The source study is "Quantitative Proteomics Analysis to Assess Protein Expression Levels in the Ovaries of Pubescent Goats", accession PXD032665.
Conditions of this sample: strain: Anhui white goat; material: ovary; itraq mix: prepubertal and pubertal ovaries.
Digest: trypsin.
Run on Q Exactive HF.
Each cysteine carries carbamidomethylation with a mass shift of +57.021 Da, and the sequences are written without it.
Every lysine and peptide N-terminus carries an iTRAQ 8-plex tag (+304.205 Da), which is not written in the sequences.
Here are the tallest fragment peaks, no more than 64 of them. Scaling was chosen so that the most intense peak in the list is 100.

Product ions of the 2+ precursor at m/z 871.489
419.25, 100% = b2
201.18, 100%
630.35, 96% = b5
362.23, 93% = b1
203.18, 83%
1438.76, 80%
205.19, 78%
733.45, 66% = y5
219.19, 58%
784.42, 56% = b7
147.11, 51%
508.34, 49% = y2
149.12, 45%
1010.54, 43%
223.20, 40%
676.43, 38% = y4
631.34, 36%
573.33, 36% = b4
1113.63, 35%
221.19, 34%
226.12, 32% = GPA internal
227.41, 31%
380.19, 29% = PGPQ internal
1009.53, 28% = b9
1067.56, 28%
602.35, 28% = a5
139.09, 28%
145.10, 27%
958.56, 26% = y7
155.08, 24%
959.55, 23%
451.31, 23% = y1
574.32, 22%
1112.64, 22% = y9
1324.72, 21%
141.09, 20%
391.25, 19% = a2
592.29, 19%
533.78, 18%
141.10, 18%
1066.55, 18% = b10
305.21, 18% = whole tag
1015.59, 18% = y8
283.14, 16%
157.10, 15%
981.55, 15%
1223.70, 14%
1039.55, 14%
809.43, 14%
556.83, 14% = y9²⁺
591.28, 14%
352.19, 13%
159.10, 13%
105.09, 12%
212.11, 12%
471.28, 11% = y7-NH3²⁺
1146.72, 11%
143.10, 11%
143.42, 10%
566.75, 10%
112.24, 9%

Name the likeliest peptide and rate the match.
1. GGPGGPGPQGPAGK: 0.99

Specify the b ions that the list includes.
b1, b2, b4, b5, b7, b9 and b10.